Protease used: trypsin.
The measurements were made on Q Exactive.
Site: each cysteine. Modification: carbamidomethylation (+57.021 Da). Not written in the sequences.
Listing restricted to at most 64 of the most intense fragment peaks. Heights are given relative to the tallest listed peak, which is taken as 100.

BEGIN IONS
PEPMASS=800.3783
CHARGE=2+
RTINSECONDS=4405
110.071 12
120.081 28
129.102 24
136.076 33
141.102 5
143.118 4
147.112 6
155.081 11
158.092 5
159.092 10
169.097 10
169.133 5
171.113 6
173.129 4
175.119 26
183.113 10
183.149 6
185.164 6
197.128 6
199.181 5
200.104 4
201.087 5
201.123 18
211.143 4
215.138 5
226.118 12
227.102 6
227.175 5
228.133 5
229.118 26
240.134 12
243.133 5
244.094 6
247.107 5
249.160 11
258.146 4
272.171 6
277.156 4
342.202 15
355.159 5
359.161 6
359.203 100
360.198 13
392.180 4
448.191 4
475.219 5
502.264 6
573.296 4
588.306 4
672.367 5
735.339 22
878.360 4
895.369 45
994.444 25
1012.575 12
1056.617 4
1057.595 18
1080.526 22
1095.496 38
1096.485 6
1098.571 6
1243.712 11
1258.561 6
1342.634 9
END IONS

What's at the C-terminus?
Arginine, written R.

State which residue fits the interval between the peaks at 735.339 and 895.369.
A residue mass of 160.031, that of cysteine (C) with carbamidomethylation, matches the observed gap of 160.030.

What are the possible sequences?
LDLYTVCGGFDPSR - 99%

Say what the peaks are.
120.081 is imm F | 136.076 is imm Y | 158.092 is y1-NH3 | 175.119 is y1 | 201.123 is a2 | 229.118 is b2 | 249.160 is int(LY-CO) | 277.156 is int(LY) | 342.202 is b3 | 359.203 is y3 | 392.180 is int(DLY) | 448.191 is y8++ | 588.306 is b5-H2O | 735.339 is y7 | 878.360 is y8-NH3 | 895.369 is y8 | 994.444 is y9 | 1095.496 is y10 | 1258.561 is y11

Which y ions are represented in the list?
y1, y3, y7, y8, y9, y10 and y11.

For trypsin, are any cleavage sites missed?
No.